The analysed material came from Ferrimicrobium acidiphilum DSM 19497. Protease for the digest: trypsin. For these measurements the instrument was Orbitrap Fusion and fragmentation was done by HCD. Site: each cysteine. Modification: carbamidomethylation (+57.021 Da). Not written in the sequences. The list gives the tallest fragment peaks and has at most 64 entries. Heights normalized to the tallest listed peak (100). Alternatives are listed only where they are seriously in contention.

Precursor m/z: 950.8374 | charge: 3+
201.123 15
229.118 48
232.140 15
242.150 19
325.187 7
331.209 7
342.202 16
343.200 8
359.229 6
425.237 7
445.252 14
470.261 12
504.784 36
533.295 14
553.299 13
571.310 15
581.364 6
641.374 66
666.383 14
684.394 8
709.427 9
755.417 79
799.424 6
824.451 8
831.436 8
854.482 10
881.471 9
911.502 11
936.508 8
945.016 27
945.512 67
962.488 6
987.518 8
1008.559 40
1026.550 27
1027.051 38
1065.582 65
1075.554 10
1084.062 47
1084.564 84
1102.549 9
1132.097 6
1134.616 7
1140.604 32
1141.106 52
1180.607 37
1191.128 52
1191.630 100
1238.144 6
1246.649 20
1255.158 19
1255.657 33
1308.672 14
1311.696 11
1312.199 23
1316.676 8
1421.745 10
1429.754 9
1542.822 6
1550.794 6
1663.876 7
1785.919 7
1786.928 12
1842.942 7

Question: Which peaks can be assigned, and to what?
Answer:
m/z 201.123: a(2)
m/z 229.118: b(2)
m/z 232.140: y(2)
m/z 242.150: internal IQ
m/z 325.187: internal IQT-H2O
m/z 331.209: y(3)
m/z 342.202: b(3)
m/z 343.200: internal IQT
m/z 445.252: y(4)
m/z 470.261: b(4)
m/z 504.784: y(10)^2+
m/z 533.295: y(11)^2+
m/z 553.299: b(5)-H2O
m/z 571.310: b(5)
m/z 581.364: internal PKLEL
m/z 641.374: y(6)
m/z 666.383: b(6)-H2O
m/z 684.394: b(6)
m/z 709.427: internal PKLELQ
m/z 755.417: y(7)
m/z 799.424: b(7)
m/z 854.482: y(8)
m/z 911.502: y(9)
m/z 936.508: y(18)-NH3^2+
m/z 945.016: y(18)^2+
m/z 962.488: b(8)
m/z 1008.559: y(10)
m/z 1026.550: y(19)^2+
m/z 1027.051: y(19)^2+ isotope
m/z 1065.582: y(11)
m/z 1075.554: y(20)-NH3^2+
m/z 1084.062: y(20)^2+
m/z 1084.564: y(20)^2+ isotope
m/z 1132.097: y(21)-NH3^2+
m/z 1140.604: y(21)^2+
m/z 1141.106: y(21)^2+ isotope
m/z 1180.607: y(12)
m/z 1191.128: y(22)^2+
m/z 1191.630: y(22)^2+ isotope
m/z 1246.649: y(23)-NH3^2+
m/z 1255.158: y(23)^2+
m/z 1255.657: y(23)^2+ isotope
m/z 1308.672: y(13)
m/z 1311.696: y(24)^2+
m/z 1312.199: y(24)^2+ isotope
m/z 1421.745: y(14)
m/z 1429.754: b(12)
m/z 1550.794: y(15)
m/z 1663.876: y(16)
m/z 1785.919: b(15)
m/z 1786.928: b(15) isotope
m/z 1842.942: b(16)

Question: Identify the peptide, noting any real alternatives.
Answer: VEIQTIDYPKLELQDGPGVNPVNVGR (99%)

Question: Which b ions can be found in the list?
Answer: b2, b3, b4, b5, b6, b7, b8, b12, b15 and b16.

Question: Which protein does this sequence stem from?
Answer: Glutathione-independent formaldehyde dehydrogenase (fdhA, A0A0D8FW21), residues 15 to 40.

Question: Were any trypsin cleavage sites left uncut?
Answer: Uncut after K10; total 1.